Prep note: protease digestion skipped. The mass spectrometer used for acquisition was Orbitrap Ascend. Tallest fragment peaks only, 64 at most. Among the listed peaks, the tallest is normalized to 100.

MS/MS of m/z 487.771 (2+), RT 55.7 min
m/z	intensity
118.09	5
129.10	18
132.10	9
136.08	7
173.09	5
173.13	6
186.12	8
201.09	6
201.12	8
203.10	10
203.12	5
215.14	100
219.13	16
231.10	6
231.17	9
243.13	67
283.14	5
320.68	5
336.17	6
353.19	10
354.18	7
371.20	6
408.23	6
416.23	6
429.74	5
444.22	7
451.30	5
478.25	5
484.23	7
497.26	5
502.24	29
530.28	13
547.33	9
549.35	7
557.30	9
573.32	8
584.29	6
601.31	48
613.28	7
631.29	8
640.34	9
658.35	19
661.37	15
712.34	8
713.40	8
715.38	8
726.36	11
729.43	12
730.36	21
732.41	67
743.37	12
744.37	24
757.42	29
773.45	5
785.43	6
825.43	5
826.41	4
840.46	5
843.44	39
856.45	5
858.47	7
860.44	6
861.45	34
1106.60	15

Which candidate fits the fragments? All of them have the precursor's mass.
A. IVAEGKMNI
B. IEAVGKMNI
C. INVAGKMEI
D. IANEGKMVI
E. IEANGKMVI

It is E, IEANGKMVI. Matched ions (b and y): 3 for A, 6 for B, 3 for C, 6 for D and 9 for E.

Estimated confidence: 0.99
Labelled peaks: 132.10 y(1), 173.09 internal-EA-CO, 186.12 internal-GK, 201.09 internal-EA, 215.14 a(2), 231.17 y(2), 243.13 b(2), 371.20 internal-ANGK, 416.23 internal-GKMV, 547.33 y(5), 661.37 y(6), 715.38 y(7)-NH3, 726.36 b(7)-H2O, 732.41 y(7), 744.37 b(7), 825.43 b(8)-H2O, 826.41 b(8)-NH3, 843.44 b(8), 861.45 y(8)